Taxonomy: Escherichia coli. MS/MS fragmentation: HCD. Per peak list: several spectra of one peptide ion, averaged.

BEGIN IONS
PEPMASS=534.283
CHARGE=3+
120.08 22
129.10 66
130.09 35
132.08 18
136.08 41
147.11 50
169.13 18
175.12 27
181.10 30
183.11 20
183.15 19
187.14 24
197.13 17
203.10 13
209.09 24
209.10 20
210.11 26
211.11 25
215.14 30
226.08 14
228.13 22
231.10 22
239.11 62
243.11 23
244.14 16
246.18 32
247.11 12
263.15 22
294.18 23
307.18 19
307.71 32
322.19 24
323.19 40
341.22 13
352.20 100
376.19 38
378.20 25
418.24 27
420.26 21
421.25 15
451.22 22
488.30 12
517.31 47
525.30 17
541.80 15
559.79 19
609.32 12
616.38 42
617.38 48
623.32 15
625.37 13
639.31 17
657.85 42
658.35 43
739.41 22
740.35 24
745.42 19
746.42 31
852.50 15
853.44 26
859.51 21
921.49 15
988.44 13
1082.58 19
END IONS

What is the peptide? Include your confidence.
* INQYTEINHLEVK	0.99

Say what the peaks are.
129.10 → y1-H2O
147.11 → y1
136.08 → Y immonium
130.09 → y1-NH3
246.18 → y2
418.24 → y7-NH3++
211.11 → b2-NH3
228.13 → b2
739.41 → y6
1082.58 → y9
852.50 → y7
541.80 → y9++
625.37 → y5

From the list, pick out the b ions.
b2.

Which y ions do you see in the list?
y1, y2, y5, y6, y7 and y9.

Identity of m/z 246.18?
Ion: y2. m/z: 246.18. Corresponds to the last 2 residues (VK), charge 1+.